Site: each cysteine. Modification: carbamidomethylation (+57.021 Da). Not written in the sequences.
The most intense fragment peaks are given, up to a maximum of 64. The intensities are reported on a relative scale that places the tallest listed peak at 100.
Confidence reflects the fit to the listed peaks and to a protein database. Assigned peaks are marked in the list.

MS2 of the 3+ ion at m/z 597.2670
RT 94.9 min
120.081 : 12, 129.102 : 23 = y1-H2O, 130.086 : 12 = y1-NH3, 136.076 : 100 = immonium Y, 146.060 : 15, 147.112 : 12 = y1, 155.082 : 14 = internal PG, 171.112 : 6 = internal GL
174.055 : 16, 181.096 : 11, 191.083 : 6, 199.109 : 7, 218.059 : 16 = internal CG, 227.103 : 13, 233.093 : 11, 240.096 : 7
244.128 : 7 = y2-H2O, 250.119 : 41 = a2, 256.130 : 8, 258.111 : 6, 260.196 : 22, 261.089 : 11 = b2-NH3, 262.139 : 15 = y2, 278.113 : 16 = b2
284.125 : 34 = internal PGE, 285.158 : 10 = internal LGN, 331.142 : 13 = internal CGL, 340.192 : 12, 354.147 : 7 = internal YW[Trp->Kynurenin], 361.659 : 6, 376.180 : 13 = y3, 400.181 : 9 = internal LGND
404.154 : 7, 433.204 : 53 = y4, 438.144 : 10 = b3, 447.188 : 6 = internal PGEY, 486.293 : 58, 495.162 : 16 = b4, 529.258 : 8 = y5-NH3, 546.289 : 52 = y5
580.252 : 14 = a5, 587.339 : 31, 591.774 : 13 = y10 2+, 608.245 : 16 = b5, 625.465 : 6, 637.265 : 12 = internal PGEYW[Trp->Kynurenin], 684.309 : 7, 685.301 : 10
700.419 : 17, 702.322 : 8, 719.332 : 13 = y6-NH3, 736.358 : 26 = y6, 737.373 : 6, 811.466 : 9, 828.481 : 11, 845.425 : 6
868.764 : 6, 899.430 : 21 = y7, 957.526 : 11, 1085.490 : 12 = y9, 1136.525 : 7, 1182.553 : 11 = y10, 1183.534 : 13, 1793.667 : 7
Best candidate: NYCGLPGEYW[Trp->Kynurenin]LGNDK
Confidence: probable
Next best: none
Mods: oxidation to kynurenine on W10
Intensity explained: 63%
Bond coverage: 12 of 14
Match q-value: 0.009
Organism: Homo sapiens
Neutral mass: 1788.779 Da

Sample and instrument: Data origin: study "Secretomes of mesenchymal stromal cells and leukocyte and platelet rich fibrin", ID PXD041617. Organism: Homo sapiens. The sample: material: L-PRF conditioned medium; extract: conditioned medium, 3 kDa ultrafiltration. Proteins were proteolysed with trypsin. Spectra from LTQ Orbitrap Elite, fragmentation method HCD.